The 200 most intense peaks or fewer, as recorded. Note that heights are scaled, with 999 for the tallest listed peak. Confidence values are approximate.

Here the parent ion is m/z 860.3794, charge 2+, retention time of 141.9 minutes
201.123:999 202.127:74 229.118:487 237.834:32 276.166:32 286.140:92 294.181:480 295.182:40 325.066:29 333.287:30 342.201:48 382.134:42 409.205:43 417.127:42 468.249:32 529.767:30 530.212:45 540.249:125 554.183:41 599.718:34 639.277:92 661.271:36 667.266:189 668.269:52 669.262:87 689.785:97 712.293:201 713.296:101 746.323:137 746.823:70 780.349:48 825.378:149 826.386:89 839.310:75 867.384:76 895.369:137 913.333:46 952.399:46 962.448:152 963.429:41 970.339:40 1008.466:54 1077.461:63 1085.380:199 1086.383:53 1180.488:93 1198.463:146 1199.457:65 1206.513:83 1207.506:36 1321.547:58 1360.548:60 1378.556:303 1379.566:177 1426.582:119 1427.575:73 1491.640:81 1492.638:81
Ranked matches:
1. DILGDEDHLGDMDFK (confident, 99%)
Modified residues: none; Elemental formula: C73H110N18O28S; Theoretical neutral mass: 1718.7458 Da; Precursor mass error: -0.9 ppm; Share of listed intensity explained: 77%; Backbone bonds with an ion: 11 of 14; Organism: Cupriavidus metallidurans; Observed mass: 1718.744 Da; Cleavage: one end was not made by the enzyme; Residues whose order the peaks leave open: D1-I2, G10-D11, F14-K15
Peak annotations:
201.123 → a_2
202.127 → a_2 M+1
229.118 → b_2
286.140 → int(LGD)
294.181 → y_2
295.182 → y_2 M+1
342.201 → b_3
382.134 → int(EDH)
409.205 → y_3
417.127 → int(GDED)
540.249 → y_4
661.271 → y_11^2+
689.785 → y_12^2+
712.293 → y_6
713.296 → y_6 M+1
746.323 → y_13^2+
746.823 → y_13^2+ M+1
825.378 → y_7
826.386 → y_7 M+1
867.384 → a_8
895.369 → b_8
962.448 → y_8
1008.466 → b_9
1077.461 → y_9
1180.488 → b_11
1206.513 → y_10
1207.506 → y_10 M+1
1321.547 → y_11
1360.548 → y_12-H2O
1378.556 → y_12
1379.566 → y_12 M+1
1426.582 → b_13
1427.575 → b_13 M+1
1491.640 → y_13
1492.638 → y_13 M+1

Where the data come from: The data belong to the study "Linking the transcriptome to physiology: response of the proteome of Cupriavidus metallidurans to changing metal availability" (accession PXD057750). The biological material was derived from Cupriavidus metallidurans CH34. The enzyme used for digestion was trypsin. Fragmentation by HCD; spectra measured on Orbitrap Exploris 480.